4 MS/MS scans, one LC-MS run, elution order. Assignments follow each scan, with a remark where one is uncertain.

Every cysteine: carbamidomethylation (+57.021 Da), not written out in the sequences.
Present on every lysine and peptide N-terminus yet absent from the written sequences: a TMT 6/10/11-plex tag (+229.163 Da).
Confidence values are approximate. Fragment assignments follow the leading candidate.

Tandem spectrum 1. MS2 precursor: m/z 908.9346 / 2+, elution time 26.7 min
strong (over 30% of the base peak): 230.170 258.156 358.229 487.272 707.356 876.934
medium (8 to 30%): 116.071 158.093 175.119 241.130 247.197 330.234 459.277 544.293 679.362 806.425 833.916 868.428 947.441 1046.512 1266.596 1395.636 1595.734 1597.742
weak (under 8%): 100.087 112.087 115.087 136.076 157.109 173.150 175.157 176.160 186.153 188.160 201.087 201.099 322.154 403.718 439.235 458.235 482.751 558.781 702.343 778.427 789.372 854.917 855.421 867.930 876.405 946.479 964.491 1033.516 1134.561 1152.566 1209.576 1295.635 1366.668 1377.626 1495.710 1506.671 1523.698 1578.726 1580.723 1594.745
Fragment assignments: y1 +R 175.119, y2 +M[+15.9949] 322.154, b1 +Q 358.229, b2 +E 487.272, b3 +G 544.293, b4 +Y 707.356, b5 +V 806.425, b7 +AS 964.491, b9 +ST 1152.566, b10 +E[+14.0157] 1295.635, b11 +A 1366.668, b12 +E 1495.710, y1-H2O 157.109, y1-NH3 158.093, y2-CH4SO 258.156, y4-CH4SO 458.235, y6-CH4SO 702.343, y7-CH4SO 789.372, y8-CH4SO 876.405, y9-CH4SO 947.441, y10-CH4SO 1046.512, y11-CH4SO 1209.576, y12-CH4SO 1266.596, y13-CH4SO 1395.636, b7-H2O 946.479, b8-H2O 1033.516, b9-H2O 1134.561, a1 330.234, a2 459.277, a4 679.362, a5 778.427, p-CH4SO(2+) 876.934, Imm-R-NH3 112.087, Imm-Y 136.076, tag ion 230.170
Top candidate: QEGYVASSTE[+14.0157]AEM[+15.9949]R
Estimated probability: 0.90

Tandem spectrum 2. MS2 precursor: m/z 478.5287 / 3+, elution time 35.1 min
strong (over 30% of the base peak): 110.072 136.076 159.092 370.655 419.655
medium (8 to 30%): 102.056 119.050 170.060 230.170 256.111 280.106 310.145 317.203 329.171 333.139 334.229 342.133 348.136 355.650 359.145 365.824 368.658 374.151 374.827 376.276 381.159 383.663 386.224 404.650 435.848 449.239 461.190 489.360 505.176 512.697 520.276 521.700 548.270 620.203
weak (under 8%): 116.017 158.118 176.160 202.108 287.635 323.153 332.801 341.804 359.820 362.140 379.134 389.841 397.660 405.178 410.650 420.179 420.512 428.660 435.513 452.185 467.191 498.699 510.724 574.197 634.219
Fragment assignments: b1 +S 317.203, b3 +CA 548.270, b5(2+) +HD[+37.9469] 419.655, b6(2+) +W 512.697, b5-H2O(2+) 410.650, a2 449.239, a3 520.276, Imm-E 102.056, Imm-H 110.072, Imm-Y 136.076, Imm-W 159.092, tag ion 230.170
Top candidate: SCAHDWVYE + a calcium ion in place of two protons (+37.947 Da) (site open)
Estimated probability: 0.75

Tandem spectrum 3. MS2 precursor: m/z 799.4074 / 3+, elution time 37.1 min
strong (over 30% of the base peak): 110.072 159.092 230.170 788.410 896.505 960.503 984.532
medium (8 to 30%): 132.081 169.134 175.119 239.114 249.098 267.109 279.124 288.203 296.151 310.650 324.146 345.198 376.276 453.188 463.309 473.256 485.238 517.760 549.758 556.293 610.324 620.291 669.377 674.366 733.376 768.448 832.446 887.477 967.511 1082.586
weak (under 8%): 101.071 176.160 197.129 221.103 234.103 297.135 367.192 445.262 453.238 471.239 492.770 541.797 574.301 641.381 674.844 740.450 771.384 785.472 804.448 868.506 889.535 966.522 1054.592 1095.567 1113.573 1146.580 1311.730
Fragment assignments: y1 +K 376.276, y2 +S 463.309, y5 +D[-18.0106]GG 674.366, y6 +N 788.410, y7 +V 887.477, y8 +P 984.532, y8(2+) 492.770, y9 +E 1113.573, b1 +D 345.198, b2 +Q 473.256, b3 +M[+15.9949] 620.291, b4 +L 733.376, b5 +V 832.446, b6 +Q 960.503, b7 +W 1146.580, y6-NH3 771.384, y8-H2O 966.522, y8-NH3 967.511, y9-H2O 1095.567, b3-CH4SO 556.293, b4-CH4SO 669.377, b5-CH4SO 768.448, b6-CH4SO 896.505, b7-CH4SO 1082.586, a2 445.262, a5 804.448, int(PV-CO) 169.134, int(PV) 197.129, int(HE-CO) 239.114, int(HE-H2O) 249.098, int(HE) 267.109, int(WH-CO) 296.151, int(WH) 324.146, int(WHE) 453.188, Imm-Q 101.071, Imm-H 110.072, Imm-W 159.092, tag ion 230.170
Top candidate: DQM[+15.9949]LVQWHEPVND[-18.0106]GGSK
Estimated probability: 0.85

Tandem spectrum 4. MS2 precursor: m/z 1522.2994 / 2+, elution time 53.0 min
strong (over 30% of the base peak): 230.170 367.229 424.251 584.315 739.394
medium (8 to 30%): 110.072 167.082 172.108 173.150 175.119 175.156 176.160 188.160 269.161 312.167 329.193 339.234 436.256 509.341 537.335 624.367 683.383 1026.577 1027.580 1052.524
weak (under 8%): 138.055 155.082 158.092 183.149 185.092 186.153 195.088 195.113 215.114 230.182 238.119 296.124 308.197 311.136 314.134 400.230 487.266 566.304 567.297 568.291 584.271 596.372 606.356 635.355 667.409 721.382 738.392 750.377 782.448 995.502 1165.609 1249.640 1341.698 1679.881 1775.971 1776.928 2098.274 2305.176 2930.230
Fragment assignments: y1 +R 175.119, y3 +PG 329.193, y4 +A 400.230, y5 +S 487.266, y6 +P 584.315, y7 +V 683.383, y8 +V 782.448, y10 +MI 1026.577, y16 1679.881, y17 +P 1776.928, b1 +H 367.229, b2 +G 424.251, b3 +L 537.335, b4 +S 624.367, b5 +D 739.394, b8 +PSE 1052.524, b9 +I 1165.609, y1-NH3 158.092, y2-NH3 215.114, y3-NH3 312.167, y6-H2O 566.304, b4-H2O 606.356, b5-H2O 721.382, a1 339.234, a3 509.341, a4 596.372, int(PG) 155.082, int(PS-H2O) 167.082, int(PS) 185.092, int(PP) 195.113, int(PSE-H2O) 296.124, int(PPI) 308.197, int(PSE) 314.134, int(PPIQ) 436.256, Imm-H 110.072, tag ion 230.170, y10 13C 1027.580
Top candidate: HGLSDPSEITPPIQAQ[+0.9840]DMIVVPSAPGR as its M+1 isotope
Estimated probability: 0.80
Not ruled out: HGLSDPSEITPPIQ[+0.9840]AQDMIVVPSAPGR as its M+1 isotope (prob. 0.10)

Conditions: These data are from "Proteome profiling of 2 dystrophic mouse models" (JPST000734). The sample originates from Mus musculus. Muscle cryosections lysed in SDS, filter-aided digestion with trypsin, TMT10plex labelling, IPG-IEF pH 3.7-4.9 peptide fractionation; nanoLC C18 with DMSO/formic acid gradient, Q Exactive data-dependent top-5 HCD. Recorded for this sample: strain: C57BL/6 background; material: tibialis anterior muscle; health: mixed: healthy and Duchenne muscular dystrophy models; multiplexed genotypes: wild type, mdx, mdx52 (3 mice each); fraction: IEF fraction 45. Digestion: trypsin. How were the spectra acquired? On Q Exactive, using HCD.